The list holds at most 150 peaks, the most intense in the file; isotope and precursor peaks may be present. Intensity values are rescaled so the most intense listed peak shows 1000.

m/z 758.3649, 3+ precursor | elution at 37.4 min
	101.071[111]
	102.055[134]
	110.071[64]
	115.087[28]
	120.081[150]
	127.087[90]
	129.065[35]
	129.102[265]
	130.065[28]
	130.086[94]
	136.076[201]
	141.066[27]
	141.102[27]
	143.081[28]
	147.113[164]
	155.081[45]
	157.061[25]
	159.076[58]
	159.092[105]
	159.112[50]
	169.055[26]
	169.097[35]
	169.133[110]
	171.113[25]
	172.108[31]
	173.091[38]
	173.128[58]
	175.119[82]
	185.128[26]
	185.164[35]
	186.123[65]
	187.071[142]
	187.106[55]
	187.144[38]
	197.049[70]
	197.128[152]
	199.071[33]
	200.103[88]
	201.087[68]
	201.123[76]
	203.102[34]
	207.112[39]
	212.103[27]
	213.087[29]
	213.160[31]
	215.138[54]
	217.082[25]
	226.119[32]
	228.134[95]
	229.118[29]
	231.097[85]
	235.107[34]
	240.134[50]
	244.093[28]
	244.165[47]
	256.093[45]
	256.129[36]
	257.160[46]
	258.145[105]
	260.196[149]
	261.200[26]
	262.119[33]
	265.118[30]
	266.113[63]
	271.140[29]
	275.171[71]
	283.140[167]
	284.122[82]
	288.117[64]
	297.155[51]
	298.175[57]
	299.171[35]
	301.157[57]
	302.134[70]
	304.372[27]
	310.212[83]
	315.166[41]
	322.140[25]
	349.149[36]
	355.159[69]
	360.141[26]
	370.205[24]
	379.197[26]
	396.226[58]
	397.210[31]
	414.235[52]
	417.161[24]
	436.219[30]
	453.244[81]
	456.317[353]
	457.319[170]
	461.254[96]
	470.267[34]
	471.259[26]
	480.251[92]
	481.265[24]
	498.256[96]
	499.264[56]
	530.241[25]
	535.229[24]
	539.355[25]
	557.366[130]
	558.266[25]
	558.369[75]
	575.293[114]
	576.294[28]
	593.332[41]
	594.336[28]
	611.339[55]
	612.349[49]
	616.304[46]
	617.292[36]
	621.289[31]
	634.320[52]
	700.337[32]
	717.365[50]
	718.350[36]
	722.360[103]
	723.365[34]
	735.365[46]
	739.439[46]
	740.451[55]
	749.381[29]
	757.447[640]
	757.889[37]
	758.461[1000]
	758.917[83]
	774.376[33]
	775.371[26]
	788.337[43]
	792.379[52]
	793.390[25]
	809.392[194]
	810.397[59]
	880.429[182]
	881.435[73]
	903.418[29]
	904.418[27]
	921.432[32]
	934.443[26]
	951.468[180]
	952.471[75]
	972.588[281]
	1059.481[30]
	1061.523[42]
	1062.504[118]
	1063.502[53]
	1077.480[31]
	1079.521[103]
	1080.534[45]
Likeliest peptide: [+43.0058]-EKLGYTGESSVQAASFNWQK (confidence 85%)
Mods: carbamylation on the N-terminus
Molecular formula: C100H149N27O34
Calculated mass: 2272.0760 Da
Matched intensity: 37%
Backbone bonds with an ion: 14 of 19
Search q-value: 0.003
Measured neutral mass: 2272.073 Da
Ions assigned: 101.071 = Imm-Q | 102.055 = Imm-E | 120.081 = Imm-F | 129.102 = y1-H2O | 130.086 = y1-NH3 | 136.076 = Imm-Y | 147.113 = y1 | 159.092 = Imm-W | 257.160 = y2-H2O | 258.145 = y2-NH3 | 271.140 = internal QAA | 275.171 = y2 | 283.140 = b2-H2O | 284.122 = b2-NH3 | 288.117 = internal TGE | 297.155 = internal SVQ-H2O | 299.171 = internal VQA | 315.166 = internal SVQ | 322.140 = internal GYT | 349.149 = internal SFN | 370.205 = internal VQAA | 396.226 = b3-H2O | 397.210 = b3-NH3 | 414.235 = b3 | 453.244 = b4-H2O | 461.254 = y3 | 471.259 = b4 | 535.229 = internal SFNW | 558.266 = y4-NH3 | 575.293 = y4 | 576.294 = y4 isotope | 616.304 = b5-H2O | 617.292 = b5-NH3 | 634.320 = b5 | 722.360 = y5 | 723.365 = y5 isotope | 735.365 = b6 | 774.376 = b7-H2O | 809.392 = y6 | 810.397 = y6 isotope | 880.429 = y7 | 881.435 = y7 isotope | 903.418 = b8-H2O | 904.418 = b8-H2O isotope | 921.432 = b8 | 934.443 = y8-NH3 | 951.468 = y8 | 952.471 = y8 isotope | 1061.523 = y9-H2O | 1062.504 = y9-NH3 | 1063.502 = y9-NH3 isotope | 1077.480 = b10-H2O | 1079.521 = y9 | 1080.534 = y9 isotope

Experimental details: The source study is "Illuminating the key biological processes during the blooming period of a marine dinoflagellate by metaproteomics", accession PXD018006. Organism(s): Prorocentrum donghaiense. Trypsin digestion, Strata-X C18 desalting, high-pH reversed-phase fractionation into 10 fractions, each analysed twice by nano-LC-MS/MS on a Q Exactive HF, data-dependent top-30 acquisition, label-free. Recorded for this sample: material: cells (field phytoplankton); setting: coastal sea, dinoflagellate bloom area; extract: tryptic peptides, high-pH reversed-phase fraction. The protein sample was treated with trypsin for digestion. Peptides were fragmented with HCD and the spectra were recorded on Q Exactive HF.